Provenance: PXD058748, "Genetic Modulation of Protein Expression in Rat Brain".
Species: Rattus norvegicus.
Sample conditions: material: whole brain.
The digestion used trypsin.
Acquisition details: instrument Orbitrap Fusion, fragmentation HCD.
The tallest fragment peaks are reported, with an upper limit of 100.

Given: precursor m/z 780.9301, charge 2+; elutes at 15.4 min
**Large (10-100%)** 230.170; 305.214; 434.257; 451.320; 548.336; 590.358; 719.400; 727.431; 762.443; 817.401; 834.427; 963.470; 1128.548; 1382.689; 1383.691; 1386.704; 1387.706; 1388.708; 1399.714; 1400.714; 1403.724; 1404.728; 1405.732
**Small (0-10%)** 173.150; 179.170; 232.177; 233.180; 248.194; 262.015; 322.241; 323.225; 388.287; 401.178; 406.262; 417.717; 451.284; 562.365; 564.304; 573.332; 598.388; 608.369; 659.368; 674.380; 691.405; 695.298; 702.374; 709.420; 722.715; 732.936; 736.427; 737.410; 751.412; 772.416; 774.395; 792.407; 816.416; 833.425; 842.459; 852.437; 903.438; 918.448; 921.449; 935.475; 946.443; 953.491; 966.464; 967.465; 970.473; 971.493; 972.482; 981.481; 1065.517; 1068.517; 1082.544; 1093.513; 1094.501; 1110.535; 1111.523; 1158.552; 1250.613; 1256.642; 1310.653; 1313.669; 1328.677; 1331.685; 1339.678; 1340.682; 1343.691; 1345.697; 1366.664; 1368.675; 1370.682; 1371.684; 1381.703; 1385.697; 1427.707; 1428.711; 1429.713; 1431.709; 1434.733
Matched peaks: 451.320 y1 +K(tmtpro), 598.388 y2 +F, 727.431 y3 +E, 842.459 y4 +D, 971.493 y5 +E, 564.304 y6^2 +R, 434.257 b1 +(tmtpro)-E, 590.358 b2 +R, 719.400 b3 +E, 834.427 b4 +D, 417.717 b4^2, 963.470 b5 +E, 1110.535 b6 +F, 709.420 y3-H2O, 953.491 y5-H2O, 573.332 b2-NH3, 702.374 b3-NH3, 816.416 b4-H2O, 817.401 b4-NH3, 946.443 b5-NH3, 1093.513 b6-NH3, 406.262 a1, 562.365 a2, 691.405 a3, 935.475 a5, 1082.544 a6, 772.416 precursor-NH3^2, 401.178 internal RED, 305.214 tag ion
Interpretation: (tmtpro)-EREDEFK(tmtpro)
Assignment confidence: 0.99
PTMs: a TMTpro tag on the N-terminus and a TMTpro tag on K7; Formula: C56[13C]14H111N13[15N]4O22; Calculated mass: 1559.8441 Da; Mass error: +1.0 ppm; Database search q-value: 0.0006; Observed mass: 1559.846 Da; Order taken from the database: none